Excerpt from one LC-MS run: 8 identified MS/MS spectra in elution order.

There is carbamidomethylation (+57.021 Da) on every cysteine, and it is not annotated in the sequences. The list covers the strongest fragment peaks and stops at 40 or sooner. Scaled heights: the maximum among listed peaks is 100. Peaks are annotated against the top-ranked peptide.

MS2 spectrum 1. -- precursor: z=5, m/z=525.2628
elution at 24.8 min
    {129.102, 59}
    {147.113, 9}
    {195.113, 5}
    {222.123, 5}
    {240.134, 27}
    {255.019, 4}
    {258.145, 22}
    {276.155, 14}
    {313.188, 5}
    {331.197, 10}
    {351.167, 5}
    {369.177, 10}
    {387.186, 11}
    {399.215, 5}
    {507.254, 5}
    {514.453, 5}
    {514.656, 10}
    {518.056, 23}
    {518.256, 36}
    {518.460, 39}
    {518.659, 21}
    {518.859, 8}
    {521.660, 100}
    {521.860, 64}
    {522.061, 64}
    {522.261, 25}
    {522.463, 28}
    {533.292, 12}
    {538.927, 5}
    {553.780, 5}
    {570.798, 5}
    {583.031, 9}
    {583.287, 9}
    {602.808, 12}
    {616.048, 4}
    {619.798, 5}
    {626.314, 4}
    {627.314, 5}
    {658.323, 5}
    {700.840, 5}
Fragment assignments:
| m/z | ion |
|---|---|
| 147.11 | y1 |
| 276.16 | y2 |
| 533.29 | y4 |
| 331.20 | y5 2+ |
| 602.81 | y10 2+ |
| 258.15 | b2 |
| 387.19 | b3 |
| 129.10 | y1-H2O |
| 658.32 | y11-H2O 2+ |
| 240.13 | b2-H2O |
| 313.19 | b5-H2O 2+ |
| 570.80 | b9-H2O 2+ |
| 700.84 | b11-H2O 2+ |
| 521.66 | precursor-H2O 5+ |
| 521.86 | precursor-NH3 5+ |
| 522.06 | precursor-NH3 5+ M+1 |
| 522.26 | precursor-NH3 5+ M+2 |
| 522.46 | precursor-NH3 5+ M+3 |
Candidates, best first:
1) EKEKKEEEKMEVDEAEKKEEK, probability 0.90

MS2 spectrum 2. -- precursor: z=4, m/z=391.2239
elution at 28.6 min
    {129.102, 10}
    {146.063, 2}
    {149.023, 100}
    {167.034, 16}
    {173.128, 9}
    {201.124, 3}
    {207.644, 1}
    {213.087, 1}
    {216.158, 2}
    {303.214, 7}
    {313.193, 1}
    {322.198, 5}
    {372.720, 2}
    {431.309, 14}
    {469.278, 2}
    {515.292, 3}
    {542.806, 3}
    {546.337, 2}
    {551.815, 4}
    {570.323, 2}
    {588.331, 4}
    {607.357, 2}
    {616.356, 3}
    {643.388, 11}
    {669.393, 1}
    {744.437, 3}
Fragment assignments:
| m/z | ion |
|---|---|
| 303.21 | y2 |
| 431.31 | y3 |
| 216.16 | y3 2+ |
| 546.34 | y4 |
| 643.39 | y5 |
| 322.20 | y5 2+ |
| 744.44 | y6 |
| 372.72 | y6 2+ |
| 551.82 | y10 2+ |
| 129.10 | y1-H2O |
| 207.64 | y3-NH3 2+ |
| 313.19 | y5-H2O 2+ |
| 542.81 | y10-H2O 2+ |
Candidates, best first:
1) MSLKGTTVTPDKRK, probability 0.90

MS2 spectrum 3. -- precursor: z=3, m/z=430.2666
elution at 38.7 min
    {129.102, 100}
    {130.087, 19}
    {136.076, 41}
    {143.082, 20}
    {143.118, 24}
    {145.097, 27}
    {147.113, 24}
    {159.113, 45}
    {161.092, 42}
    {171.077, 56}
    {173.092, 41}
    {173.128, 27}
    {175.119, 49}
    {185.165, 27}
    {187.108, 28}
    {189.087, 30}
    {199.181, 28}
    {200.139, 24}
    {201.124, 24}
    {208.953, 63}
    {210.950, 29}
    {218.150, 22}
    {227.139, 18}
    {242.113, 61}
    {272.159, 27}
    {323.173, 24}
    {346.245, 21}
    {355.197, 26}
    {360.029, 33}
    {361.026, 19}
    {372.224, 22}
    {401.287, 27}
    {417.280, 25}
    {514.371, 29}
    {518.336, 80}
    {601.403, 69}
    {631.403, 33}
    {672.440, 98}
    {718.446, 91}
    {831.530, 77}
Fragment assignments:
| m/z | ion |
|---|---|
| 147.11 | y1 |
| 218.15 | y2 |
| 346.25 | y3 |
| 417.28 | y4 |
| 718.45 | y7 |
| 831.53 | y8 |
| 187.11 | b2 |
| 129.10 | y1-H2O |
| 130.09 | y1-NH3 |
| 200.14 | y2-H2O |
| 201.12 | y2-NH3 |
| 159.11 | a2 |
| 272.16 | internal TAV |
| 372.22 | internal TAKA |
Candidates, best first:
1) VSTAVLSITAKAK, probability 0.99

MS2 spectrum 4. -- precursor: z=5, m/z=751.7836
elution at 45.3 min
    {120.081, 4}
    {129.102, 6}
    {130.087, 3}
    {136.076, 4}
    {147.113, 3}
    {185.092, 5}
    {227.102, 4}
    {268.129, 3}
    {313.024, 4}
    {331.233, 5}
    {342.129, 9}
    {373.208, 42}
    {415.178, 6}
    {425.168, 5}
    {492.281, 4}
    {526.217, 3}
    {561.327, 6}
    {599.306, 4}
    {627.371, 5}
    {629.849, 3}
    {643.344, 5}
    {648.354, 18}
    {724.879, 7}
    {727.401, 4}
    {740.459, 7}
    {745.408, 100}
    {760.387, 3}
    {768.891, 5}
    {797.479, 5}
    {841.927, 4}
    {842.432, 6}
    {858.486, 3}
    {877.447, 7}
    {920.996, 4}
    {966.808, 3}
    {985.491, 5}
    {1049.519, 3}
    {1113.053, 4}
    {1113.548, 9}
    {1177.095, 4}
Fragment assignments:
| m/z | ion |
|---|---|
| 147.11 | y1 |
| 331.23 | y3 |
| 561.33 | y5 |
| 648.35 | y6 |
| 745.41 | y7 |
| 373.21 | y7 2+ |
| 858.49 | y8 |
| 627.37 | b5 |
| 740.46 | b6 |
| 797.48 | b7 |
| 643.34 | b11 2+ |
| 724.88 | b12 2+ |
| 841.93 | b14 2+ |
| 877.45 | b15 2+ |
| 1113.05 | b19 2+ |
| 1177.10 | b20 2+ |
| 129.10 | y1-H2O |
| 130.09 | y1-NH3 |
| 727.40 | y7-H2O |
| 185.09 | internal PS |
| 227.10 | internal PE |
| 342.13 | internal PED |
| 599.31 | internal PSTELA |
| 120.08 | immonium F |
| 136.08 | immonium Y |
| 842.43 | b14 2+ M+1 |
| 1113.55 | b19 2+ M+1 |
Candidates, best first:
1) KRGWVLGPNNYYSFASQQQKPEDTTIPSTELAK with an M+1 precursor, probability 0.90

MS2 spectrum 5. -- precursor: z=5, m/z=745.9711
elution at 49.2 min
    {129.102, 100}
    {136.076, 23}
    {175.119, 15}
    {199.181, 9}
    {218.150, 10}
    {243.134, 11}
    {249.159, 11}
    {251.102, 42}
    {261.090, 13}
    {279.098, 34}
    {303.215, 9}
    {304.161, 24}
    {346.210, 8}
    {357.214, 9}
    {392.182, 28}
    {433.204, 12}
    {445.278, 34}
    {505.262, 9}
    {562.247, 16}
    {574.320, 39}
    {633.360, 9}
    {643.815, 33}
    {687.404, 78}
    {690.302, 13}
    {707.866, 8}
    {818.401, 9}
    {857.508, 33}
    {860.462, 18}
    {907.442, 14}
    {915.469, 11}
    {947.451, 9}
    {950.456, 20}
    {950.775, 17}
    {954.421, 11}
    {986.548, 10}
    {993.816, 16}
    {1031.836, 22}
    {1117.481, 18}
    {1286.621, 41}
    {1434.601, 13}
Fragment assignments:
| m/z | ion |
|---|---|
| 175.12 | y1 |
| 304.16 | y2 |
| 433.20 | y3 |
| 562.25 | y4 |
| 690.30 | y5 |
| 818.40 | y6 |
| 947.45 | y7 |
| 1286.62 | y10 |
| 643.82 | y10 2+ |
| 707.87 | y11 2+ |
| 357.21 | b3 |
| 633.36 | b5 |
| 860.46 | b7-NH3 |
| 392.18 | internal DYL |
| 505.26 | internal DYLL |
| 136.08 | immonium Y |
Candidates, best first:
1) IKDYLLMEEEFIRNQEQMKPLEEKQEEER with an M+1 precursor, probability 0.90

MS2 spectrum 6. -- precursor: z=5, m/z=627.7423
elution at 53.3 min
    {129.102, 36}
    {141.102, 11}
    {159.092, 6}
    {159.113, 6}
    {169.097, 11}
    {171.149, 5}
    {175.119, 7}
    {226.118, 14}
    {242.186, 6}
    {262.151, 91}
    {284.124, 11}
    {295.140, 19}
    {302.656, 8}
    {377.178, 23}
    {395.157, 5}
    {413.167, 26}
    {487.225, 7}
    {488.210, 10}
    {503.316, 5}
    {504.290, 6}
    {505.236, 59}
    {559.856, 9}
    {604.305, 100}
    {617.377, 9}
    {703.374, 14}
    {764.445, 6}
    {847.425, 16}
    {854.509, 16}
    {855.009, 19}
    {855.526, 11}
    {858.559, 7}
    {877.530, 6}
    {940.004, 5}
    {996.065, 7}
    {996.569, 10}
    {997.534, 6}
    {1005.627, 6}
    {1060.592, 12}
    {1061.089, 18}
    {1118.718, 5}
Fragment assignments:
| m/z | ion |
|---|---|
| 175.12 | y1 |
| 262.15 | y2 |
| 377.18 | y3 |
| 505.24 | y4 |
| 604.31 | y5 |
| 302.66 | y5 2+ |
| 703.37 | y6 |
| 847.43 | y8 |
| 242.19 | b2 |
| 858.56 | b8 |
| 1005.63 | b9 |
| 503.32 | b9 2+ |
| 1118.72 | b10 |
| 559.86 | b10 2+ |
| 854.51 | b14 2+ |
| 996.07 | b17 2+ |
| 1060.59 | b18 2+ |
| 487.23 | y4-H2O |
| 488.21 | y4-NH3 |
| 141.10 | internal PA-CO |
| 169.10 | internal PA |
| 226.12 | internal QP |
| 284.12 | internal PGE |
| 413.17 | internal PGEE |
| 504.29 | internal PVHGL |
| 617.38 | internal PVHGLI |
| 159.09 | immonium W |
| 855.01 | b14 2+ M+1 |
| 996.57 | b17 2+ M+1 |
| 1061.09 | b18 2+ M+1 |
Candidates, best first:
1) LKPVHGLIFLFKWQPGEEPAGSVVQDSR, probability 0.98

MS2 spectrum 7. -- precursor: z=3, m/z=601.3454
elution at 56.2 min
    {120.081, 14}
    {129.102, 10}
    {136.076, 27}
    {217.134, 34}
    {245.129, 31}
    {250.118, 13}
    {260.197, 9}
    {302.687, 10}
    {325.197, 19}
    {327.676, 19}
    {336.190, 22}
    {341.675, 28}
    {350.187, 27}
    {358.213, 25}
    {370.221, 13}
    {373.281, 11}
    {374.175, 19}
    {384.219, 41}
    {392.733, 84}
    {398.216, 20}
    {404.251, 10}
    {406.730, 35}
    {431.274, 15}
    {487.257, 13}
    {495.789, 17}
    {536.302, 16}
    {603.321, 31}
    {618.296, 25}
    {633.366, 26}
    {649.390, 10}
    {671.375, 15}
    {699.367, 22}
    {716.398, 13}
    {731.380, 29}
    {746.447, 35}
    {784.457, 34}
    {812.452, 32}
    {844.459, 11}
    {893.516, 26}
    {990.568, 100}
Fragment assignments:
| m/z | ion |
|---|---|
| 260.20 | y2 |
| 373.28 | y3 |
| 633.37 | y5 |
| 746.45 | y6 |
| 893.52 | y7 |
| 990.57 | y8 |
| 495.79 | y8 2+ |
| 536.30 | b4 |
| 699.37 | b5 |
| 350.19 | b5 2+ |
| 812.45 | b6 |
| 406.73 | b6 2+ |
| 129.10 | y1-H2O |
| 404.25 | b3-H2O |
| 341.68 | b5-NH3 2+ |
| 398.22 | b6-NH3 2+ |
| 671.38 | a5 |
| 784.46 | a6 |
| 217.13 | internal PF-CO |
| 245.13 | internal PF |
| 358.21 | internal LPF |
| 374.18 | internal IME |
| 487.26 | internal IMEL |
| 618.30 | internal PFIME |
| 731.38 | internal PFIMEL |
| 120.08 | immonium F |
| 136.08 | immonium Y |
Candidates, best first:
1) RKHNYLPFIMELLK, probability 0.99

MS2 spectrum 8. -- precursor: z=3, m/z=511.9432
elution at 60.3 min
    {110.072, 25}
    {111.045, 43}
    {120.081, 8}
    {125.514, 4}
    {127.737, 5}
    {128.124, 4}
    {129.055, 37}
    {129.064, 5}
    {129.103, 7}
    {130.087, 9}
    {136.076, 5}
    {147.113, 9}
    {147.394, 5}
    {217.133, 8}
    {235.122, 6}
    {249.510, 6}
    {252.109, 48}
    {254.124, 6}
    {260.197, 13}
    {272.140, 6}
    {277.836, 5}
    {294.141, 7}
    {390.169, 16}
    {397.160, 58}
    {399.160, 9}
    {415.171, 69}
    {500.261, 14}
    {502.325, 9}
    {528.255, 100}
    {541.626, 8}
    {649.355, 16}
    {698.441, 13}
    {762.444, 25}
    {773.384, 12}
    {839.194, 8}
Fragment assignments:
| m/z | ion |
|---|---|
| 147.11 | y1 |
| 260.20 | y2 |
| 502.33 | y4 |
| 649.36 | y5 |
| 762.44 | y6 |
| 252.11 | b2 |
| 415.17 | b3 |
| 528.26 | b4 |
| 129.10 | y1-H2O |
| 130.09 | y1-NH3 |
| 698.44 | y6-CH4SO |
| 397.16 | b3-H2O |
| 500.26 | a4 |
| 390.17 | internal IM[Oxidation]E |
| 110.07 | immonium H |
| 120.08 | immonium F |
| 136.08 | immonium Y |
Candidates, best first:
1) HNYLPFIM[Oxidation]ELLK, probability 0.99

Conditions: Material from Homo sapiens was analysed. Proteins were digested with trypsin. Fragmentation was carried out by HCD.